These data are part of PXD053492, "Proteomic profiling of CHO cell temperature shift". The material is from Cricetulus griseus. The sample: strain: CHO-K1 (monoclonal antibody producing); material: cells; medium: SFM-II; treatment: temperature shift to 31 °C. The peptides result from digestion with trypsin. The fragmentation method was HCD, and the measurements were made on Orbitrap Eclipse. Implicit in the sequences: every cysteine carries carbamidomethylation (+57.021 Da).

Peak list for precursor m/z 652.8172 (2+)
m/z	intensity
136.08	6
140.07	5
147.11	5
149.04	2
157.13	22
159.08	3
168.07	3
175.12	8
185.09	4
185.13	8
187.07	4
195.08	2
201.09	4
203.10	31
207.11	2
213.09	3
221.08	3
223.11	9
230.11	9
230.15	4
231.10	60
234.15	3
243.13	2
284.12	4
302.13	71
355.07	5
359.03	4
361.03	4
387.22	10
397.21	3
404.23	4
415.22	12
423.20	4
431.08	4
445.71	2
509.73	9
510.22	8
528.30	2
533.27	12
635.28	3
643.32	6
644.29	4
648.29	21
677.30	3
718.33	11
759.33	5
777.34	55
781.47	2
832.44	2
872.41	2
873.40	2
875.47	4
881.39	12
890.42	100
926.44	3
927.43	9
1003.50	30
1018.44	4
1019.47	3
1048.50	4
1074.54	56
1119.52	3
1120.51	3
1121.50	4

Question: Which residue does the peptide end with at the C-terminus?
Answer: That is arginine (R).

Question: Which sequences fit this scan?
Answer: TEAILEDEQTR (0.99)

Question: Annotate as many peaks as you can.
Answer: 157.13 int AI-CO | 175.12 y1 | 185.13 int AI | 201.09 int EA | 203.10 a2 | 213.09 b2-H2O | 230.11 int QT | 231.10 b2 | 243.13 int LE | 284.12 b3-H2O | 302.13 b3 | 387.22 a4 | 397.21 b4-H2O | 404.23 y3 | 415.22 b4 | 445.71 y7++ | 528.30 b5 | 533.27 y4 | 648.29 y5 | 759.33 y6-H2O | 777.34 y6 | 872.41 y7-H2O | 873.40 y7-NH3 | 890.42 y7 | 1003.50 y8 | 1074.54 y9

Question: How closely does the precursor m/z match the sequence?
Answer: The calculated value is m/z 652.8201, and the resulting error is -4.4 ppm.

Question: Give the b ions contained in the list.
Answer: b2, b3, b4 and b5.